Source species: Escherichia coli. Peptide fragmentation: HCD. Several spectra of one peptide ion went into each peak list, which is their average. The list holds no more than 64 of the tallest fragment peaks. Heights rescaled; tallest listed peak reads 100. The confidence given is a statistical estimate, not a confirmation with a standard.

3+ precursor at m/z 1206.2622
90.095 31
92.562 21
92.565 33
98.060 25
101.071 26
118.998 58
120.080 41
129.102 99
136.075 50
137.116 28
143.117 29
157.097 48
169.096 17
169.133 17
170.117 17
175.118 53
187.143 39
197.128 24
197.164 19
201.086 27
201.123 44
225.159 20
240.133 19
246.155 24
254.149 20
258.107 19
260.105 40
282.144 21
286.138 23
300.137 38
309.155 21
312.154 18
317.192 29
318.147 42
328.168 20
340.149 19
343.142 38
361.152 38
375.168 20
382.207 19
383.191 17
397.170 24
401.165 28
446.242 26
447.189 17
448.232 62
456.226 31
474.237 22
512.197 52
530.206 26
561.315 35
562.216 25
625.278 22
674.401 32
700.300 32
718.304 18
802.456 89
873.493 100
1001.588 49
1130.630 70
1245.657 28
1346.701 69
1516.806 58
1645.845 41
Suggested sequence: GVCTLEDLAEQGIDDLADIEGLTDEKAGALIMAAR (confidence 99%)
PTMs: none
Formula: C152H254N40O57S2
Protein match: Transcription termination/antitermination protein NusA (nusA, P0AFF6)
Species: Escherichia coli
Order taken from the database: G1-V2, E6-D7, L8-I19, G21-L22, G28-A29
Marked peaks: 101.071 is imm(Q); 129.102 is a2; 157.097 is b2; 175.118 is y1; 201.086 is internal AE; 246.155 is y2; 258.107 is internal EQ; 260.105 is b3; 286.138 is internal GID; 300.137 is internal CTL-H2O; 317.192 is y3; 318.147 is internal CTL; 343.142 is b4-H2O; 361.152 is b4; 401.165 is internal GIDD; 446.242 is a5; 447.189 is internal CTLE; 448.232 is y4; 456.226 is b5-H2O; 474.237 is b5; 561.315 is y5; 674.401 is y6; 700.300 is b7-H2O; 718.304 is b7; 802.456 is y8; 873.493 is y9; 1001.588 is y10; 1130.630 is y11; 1245.657 is y12; 1346.701 is y13; 1516.806 is y15; 1645.845 is y16